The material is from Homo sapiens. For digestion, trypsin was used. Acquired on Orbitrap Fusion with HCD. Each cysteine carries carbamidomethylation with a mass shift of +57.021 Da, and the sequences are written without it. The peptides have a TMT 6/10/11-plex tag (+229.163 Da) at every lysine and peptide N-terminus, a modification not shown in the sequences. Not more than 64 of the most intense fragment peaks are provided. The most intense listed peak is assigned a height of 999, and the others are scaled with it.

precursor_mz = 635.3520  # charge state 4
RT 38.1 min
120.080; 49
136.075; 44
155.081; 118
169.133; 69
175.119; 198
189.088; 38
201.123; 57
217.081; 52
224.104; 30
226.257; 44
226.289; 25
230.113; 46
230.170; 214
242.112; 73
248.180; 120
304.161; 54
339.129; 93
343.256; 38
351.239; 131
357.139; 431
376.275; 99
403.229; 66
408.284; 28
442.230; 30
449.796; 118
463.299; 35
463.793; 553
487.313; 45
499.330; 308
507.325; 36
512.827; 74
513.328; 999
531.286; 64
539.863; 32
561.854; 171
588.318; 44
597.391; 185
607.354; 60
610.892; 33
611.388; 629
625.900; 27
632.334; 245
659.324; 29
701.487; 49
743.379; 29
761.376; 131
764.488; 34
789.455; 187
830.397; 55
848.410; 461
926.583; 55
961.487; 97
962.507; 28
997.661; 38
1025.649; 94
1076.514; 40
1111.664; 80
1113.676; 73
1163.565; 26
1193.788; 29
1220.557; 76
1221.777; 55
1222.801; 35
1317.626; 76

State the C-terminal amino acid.
Arginine, written R.

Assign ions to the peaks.
513.33 [b5^2+], 611.39 [b7^2+], 463.79 [b4^2+], 848.41 [y7], 357.14 [internal-PGSD], 632.33 [y5], 230.17 [cleaved tag], 175.12 [y1], 789.46 [b11^2+], 561.85 [b6^2+], 351.24 [b2^2+], 761.38 [y6], 155.08 [internal-PG], 961.49 [y8], 1025.65 [b5], 1317.63 [y12], 242.11 [internal-PGS], 403.23 [y3], 531.29 [y4], 201.12 [internal-IS], 1221.78 [b7], 830.40 [y7-H2O], 926.58 [b4], 304.16 [y2], 217.08 [internal-SE], 230.11 [internal-TQ], 1076.51 [y9], 189.09 [internal-SE-CO], 224.10 [internal-PGS-H2O]

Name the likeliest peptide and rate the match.
1) NKPQVPVPGSDISETQVER: 0.99

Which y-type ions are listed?
y1, y2, y3, y4, y5, y6, y7, y8, y9 and y12.